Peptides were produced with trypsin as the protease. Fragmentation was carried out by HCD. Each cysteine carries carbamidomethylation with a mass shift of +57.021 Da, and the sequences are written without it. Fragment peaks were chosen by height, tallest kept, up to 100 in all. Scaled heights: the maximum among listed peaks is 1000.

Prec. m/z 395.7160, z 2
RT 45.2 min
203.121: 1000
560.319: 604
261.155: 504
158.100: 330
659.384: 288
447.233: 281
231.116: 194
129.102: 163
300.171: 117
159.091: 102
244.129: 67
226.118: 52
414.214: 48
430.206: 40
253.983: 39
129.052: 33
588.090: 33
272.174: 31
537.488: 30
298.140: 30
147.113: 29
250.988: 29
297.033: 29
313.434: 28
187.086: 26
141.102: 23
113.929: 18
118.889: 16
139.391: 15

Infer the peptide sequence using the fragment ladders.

The precursor sits at m/z 395.7160 with charge 2+, so the neutral mass is 789.417 Da.

The y ions, taken from the C-terminus, build up from water plus a proton (19.018):
y1 147.113: +128.095 = K
y2 261.155: +114.042 = N
y3 447.233: +186.078 = W
y4 560.319: +113.086 = L/I
y5 659.384: +99.065 = V
Intact peptide (MH+) less the final y ion: 131.04 = M

Matched peptide: MVLWNK. Calculated mass: 789.421 Da. The mass differences alone cannot distinguish L from I.

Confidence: 99%
Peak identities: 129.102 y1-H2O, 147.113 y1, 159.091 imm. W, 203.121 a2, 231.116 b2, 244.129 y2-NH3, 261.155 y2, 272.174 internal LW-CO, 300.171 internal LW, 414.214 internal LWN, 430.206 y3-NH3, 447.233 y3, 560.319 y4, 659.384 y5